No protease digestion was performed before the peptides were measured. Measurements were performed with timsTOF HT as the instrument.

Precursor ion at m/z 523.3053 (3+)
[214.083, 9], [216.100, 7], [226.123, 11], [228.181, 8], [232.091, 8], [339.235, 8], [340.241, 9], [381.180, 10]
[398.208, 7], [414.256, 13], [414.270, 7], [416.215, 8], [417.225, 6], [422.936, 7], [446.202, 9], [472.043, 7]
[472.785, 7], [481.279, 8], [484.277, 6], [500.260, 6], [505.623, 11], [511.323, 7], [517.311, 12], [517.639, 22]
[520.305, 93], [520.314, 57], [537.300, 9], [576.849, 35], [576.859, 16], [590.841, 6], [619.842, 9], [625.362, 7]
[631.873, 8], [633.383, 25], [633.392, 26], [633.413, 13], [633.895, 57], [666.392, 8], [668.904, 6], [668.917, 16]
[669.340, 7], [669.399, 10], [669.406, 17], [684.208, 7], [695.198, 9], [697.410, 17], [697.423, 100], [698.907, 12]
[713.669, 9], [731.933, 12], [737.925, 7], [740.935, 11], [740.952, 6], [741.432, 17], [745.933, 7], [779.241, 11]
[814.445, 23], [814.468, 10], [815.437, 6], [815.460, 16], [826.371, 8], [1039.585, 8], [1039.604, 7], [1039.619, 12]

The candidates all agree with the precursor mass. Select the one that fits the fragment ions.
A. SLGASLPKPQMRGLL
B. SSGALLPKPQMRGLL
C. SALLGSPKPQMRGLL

Final answer: B, SSGALLPKPQMRGLL.

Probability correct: 99%
Peak labels:
214.083	b3-H2O
216.100	internal SGA
232.091	b3
398.208	b5-H2O
416.215	b5
481.279	b10-H2O 2+
517.311	precursor-H2O 3+
517.639	precursor-NH3 3+
520.305	y9 2+
576.849	y10 2+
633.392	y11 2+
668.904	y12 2+
697.423	y13 2+
731.933	y14-H2O 2+
740.935	y14 2+
741.432	y14 2+ 13C
814.468	y7
1039.604	y9